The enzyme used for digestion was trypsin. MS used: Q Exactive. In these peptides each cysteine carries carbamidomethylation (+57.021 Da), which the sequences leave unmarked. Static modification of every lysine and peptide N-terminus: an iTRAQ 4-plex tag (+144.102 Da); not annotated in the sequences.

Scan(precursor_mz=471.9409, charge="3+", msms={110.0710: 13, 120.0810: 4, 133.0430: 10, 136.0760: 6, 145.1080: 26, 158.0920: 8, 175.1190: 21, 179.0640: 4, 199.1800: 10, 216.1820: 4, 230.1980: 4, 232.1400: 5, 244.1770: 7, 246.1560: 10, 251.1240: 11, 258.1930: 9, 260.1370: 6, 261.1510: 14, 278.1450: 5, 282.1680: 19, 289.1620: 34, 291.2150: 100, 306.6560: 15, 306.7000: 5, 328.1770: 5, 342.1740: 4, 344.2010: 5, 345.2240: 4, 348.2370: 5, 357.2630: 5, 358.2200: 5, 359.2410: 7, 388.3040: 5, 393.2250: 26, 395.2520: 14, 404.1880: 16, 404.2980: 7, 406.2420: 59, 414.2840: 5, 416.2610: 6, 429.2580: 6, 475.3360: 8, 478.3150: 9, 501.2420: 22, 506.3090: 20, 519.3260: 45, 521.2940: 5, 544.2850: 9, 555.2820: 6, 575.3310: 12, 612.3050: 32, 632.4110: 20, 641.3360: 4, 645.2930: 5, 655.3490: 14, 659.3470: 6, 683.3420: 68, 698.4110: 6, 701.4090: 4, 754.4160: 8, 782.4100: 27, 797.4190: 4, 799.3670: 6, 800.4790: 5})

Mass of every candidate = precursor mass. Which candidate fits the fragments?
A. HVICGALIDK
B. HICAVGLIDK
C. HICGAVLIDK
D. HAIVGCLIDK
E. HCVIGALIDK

Option C. Counting the matched b and y ions gives 6 for A, 10 for B, 13 for C, 6 for D and 6 for E.

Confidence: 0.99
Fragment matches:
mz,ion
291.22,y1+
406.24,y2+
519.33,y3+
632.41,y4+
282.17,b1+
395.25,b2+
555.28,b3+
278.15,b3++
612.31,b4+
306.66,b4++
683.34,b5+
342.17,b5++
782.41,b6+
655.35,a5+
754.42,a6+
110.07,H immonium
133.04,C(cam) immonium
145.11,tag ion